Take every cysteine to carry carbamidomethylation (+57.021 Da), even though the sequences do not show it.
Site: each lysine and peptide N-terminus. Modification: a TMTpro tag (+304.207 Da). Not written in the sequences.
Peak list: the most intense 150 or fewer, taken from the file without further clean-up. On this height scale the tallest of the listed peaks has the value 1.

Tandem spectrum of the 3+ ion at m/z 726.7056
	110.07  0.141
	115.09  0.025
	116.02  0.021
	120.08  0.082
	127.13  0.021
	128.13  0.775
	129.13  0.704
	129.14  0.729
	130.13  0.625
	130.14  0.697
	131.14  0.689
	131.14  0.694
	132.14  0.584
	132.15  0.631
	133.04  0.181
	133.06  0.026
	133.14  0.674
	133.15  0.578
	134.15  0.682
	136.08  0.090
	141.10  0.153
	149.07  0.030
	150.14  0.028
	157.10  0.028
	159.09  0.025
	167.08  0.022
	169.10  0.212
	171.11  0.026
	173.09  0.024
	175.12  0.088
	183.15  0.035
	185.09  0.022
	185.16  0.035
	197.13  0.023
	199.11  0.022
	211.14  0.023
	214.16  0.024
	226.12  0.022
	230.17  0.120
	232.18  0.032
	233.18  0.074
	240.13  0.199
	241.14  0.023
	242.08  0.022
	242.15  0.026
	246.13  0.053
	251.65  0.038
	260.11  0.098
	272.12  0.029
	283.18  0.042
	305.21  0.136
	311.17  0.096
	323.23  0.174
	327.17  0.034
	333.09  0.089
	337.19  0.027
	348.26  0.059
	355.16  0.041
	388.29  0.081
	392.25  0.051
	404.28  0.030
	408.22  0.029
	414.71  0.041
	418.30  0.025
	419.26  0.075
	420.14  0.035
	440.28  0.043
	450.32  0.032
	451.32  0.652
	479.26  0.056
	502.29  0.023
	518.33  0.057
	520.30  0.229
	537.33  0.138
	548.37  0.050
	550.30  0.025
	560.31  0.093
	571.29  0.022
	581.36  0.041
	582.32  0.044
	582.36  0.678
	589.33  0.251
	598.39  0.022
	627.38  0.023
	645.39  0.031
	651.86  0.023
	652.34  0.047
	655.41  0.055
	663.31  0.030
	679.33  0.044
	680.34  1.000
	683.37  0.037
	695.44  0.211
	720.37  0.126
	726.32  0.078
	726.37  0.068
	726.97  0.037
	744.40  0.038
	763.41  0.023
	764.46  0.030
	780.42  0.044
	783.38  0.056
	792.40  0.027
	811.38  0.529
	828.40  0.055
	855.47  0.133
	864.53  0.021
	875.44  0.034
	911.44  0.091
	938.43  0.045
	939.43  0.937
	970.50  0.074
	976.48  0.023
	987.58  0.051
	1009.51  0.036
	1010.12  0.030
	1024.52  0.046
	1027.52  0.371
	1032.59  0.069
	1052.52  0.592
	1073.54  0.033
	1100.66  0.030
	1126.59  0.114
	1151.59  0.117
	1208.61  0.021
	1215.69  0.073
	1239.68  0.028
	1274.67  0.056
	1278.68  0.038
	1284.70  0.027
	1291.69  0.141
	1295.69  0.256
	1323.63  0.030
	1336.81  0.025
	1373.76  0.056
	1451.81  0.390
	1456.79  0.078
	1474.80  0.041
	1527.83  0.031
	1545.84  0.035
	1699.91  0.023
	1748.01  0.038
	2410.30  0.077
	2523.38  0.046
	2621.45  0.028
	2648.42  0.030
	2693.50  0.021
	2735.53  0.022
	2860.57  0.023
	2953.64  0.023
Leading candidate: SQCMQLVGDCLMK (confidence 99%)
Molecular formula: C78[13C]14H158N20[15N]4O27S4 | Calculated mass: 2177.0962 Da | Share of listed intensity explained: 71% | Backbone bonds with an ion: 12 of 12 | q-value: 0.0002 | Order not fixed by the main ion series: none
Fragment matches: 451.32 y1, 582.36 y2, 695.44 y3, 855.47 y4, 970.50 y5, 1027.52 y6, 1126.59 y7, 1239.68 y8, 392.25 b1, 520.30 b2, 680.34 b3, 811.38 b4, 939.43 b5, 1052.52 b6, 1151.59 b7, 1208.61 b8, 1323.63 b9, 1009.51 y6-H2O, 502.29 b2-H2O, 663.31 b3-NH3, 652.34 a3, 783.38 a4, 911.44 a5, 1024.52 a6, 157.10 internal VG, 214.16 internal QL-CO, 242.15 internal QL, 260.11 internal MQ, 272.12 internal VGD, 333.09 internal GDC, 420.14 internal QCM, 133.04 immonium C(cam), 305.21 cleaved tag, 127.13 reporter, 128.13 reporter, 129.13 reporter, 129.14 reporter, 130.13 reporter, 130.14 reporter, 131.14 reporter, 131.14 reporter, 132.14 reporter, 132.15 reporter, 133.14 reporter, 133.15 reporter, 134.15 reporter

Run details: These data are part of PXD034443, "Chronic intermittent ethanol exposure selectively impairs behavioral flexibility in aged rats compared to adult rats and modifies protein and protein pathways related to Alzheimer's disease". Sample from Rattus norvegicus. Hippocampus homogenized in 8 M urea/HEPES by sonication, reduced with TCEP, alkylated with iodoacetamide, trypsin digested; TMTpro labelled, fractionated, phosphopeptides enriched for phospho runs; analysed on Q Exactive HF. Experimental condition: material: hippocampus; time: aged (70 weeks old at start); tmt mix: ethanol gavage and water gavage rats; fraction: 6. Protease: trypsin. Spectra were acquired on Q Exactive HF.